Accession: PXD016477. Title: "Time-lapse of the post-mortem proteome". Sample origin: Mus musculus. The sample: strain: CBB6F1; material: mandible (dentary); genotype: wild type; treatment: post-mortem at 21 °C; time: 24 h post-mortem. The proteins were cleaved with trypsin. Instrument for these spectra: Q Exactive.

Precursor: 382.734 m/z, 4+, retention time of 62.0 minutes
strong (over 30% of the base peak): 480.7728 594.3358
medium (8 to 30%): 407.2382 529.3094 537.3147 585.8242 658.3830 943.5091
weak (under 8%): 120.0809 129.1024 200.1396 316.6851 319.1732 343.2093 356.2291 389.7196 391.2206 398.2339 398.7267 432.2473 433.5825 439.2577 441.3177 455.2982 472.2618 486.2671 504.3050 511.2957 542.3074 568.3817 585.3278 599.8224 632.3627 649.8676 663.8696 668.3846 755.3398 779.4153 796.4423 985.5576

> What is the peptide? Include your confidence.
1. VLKNIFQRPLGSR: 99%

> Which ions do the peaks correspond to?
imm(F) = 120.0809; y3+ = 319.1732; y6++ = 343.2093; int LKN = 356.2291; y7-H2O++ = 398.2339; y7-NH3++ = 398.7267; y7++ = 407.2382; y11+++ = 439.2577; b4+ = 455.2982; y8-NH3++ = 472.2618; y8++ = 480.7728; y5-H2O+ = 511.2957; y5+ = 529.3094; y9++ = 537.3147; b5+ = 568.3817; y10-H2O++ = 585.3278; y10-NH3++ = 585.8242; y10++ = 594.3358; y11-NH3++ = 649.8676; y11++ = 658.3830; y6-NH3+ = 668.3846; y7-NH3+ = 796.4423; y8-NH3+ = 943.5091

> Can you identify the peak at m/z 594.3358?
mz=594.3358; ion=y10++; description=the last 10 residues (NIFQRPLGSR), charge 2+